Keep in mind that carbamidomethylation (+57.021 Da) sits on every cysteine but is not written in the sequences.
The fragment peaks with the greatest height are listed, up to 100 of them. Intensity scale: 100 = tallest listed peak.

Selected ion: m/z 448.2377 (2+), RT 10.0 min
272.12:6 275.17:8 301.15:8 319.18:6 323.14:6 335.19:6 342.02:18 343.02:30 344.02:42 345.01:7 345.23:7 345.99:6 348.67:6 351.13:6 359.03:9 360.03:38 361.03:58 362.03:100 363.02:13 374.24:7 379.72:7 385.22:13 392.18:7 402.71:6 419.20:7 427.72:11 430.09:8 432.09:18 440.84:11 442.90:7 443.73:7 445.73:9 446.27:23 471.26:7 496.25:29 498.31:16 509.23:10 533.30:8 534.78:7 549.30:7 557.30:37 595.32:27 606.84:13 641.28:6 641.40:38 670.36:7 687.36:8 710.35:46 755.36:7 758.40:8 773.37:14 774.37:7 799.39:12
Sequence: GKDVAYSR (likely)
Measured neutral mass: 894.461 Da
Peak assignments: 301.15 [b3], 471.26 [b5], 496.25 [y4], 595.32 [y5], 710.35 [y6]

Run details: Source species: Myxococcus xanthus DK 1622. The sample: strain: DK1622 background; material: cells. Protease for the digest: trypsin. Tandem mass spectra were obtained on Orbitrap Exploris 480 by means of HCD fragmentation.